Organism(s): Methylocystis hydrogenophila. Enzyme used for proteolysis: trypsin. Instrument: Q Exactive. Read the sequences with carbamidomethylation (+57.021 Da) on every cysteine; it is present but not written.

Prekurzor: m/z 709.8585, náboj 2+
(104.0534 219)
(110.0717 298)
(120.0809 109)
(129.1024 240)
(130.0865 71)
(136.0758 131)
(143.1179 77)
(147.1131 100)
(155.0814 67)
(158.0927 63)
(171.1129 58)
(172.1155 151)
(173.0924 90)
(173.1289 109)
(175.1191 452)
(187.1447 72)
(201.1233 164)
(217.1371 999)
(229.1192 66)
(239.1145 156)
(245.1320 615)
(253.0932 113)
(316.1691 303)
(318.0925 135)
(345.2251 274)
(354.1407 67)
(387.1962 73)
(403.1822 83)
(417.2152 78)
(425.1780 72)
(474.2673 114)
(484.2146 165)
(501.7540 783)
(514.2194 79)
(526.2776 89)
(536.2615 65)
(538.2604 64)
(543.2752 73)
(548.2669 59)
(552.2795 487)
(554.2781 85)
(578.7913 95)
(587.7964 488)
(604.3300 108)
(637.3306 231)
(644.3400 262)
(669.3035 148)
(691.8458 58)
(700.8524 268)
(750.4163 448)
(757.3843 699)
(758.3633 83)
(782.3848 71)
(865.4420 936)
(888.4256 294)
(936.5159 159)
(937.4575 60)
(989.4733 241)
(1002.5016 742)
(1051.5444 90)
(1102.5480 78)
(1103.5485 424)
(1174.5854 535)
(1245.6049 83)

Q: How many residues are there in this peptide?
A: The peptide has 12 residues.

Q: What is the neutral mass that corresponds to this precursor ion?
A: It is 1417.702 Da, since (m/z − 1.00728) × 2 gives that value.

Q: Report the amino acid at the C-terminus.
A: R, arginine.

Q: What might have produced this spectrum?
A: MLATHDLYEGIR - 0.99

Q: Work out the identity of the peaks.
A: 217.1371 -> a2; 865.4420 -> y7; 501.7540 -> y8(2+); 1002.5016 -> y8; 245.1320 -> b2; 1174.5854 -> y10; 587.7964 -> y10(2+); 552.2795 -> y9(2+); 175.1191 -> y1; 750.4163 -> y6; 1103.5485 -> y9; 316.1691 -> b3; 110.0717 -> imm H; 345.2251 -> y3; 700.8524 -> prec-H2O(2+); 644.3400 -> y11(2+); 637.3306 -> y5; 104.0534 -> imm M; 201.1233 -> internal DL-CO; 239.1145 -> internal TH; 669.3035 -> b6; 136.0758 -> imm Y; 474.2673 -> y4; 253.0932 -> internal HD; 578.7913 -> y10-H2O(2+); 173.0924 -> internal AT; 526.2776 -> a5; 554.2781 -> b5; 417.2152 -> b4; 143.1179 -> internal GI-CO; 543.2752 -> y9-H2O(2+); 425.1780 -> internal ATHD; 782.3848 -> b7; 354.1407 -> internal THD; 155.0814 -> internal AT-H2O; 229.1192 -> internal DL; 536.2615 -> b5-H2O; 158.0927 -> y1-NH3; 171.1129 -> internal GI

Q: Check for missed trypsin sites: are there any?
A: No missed sites.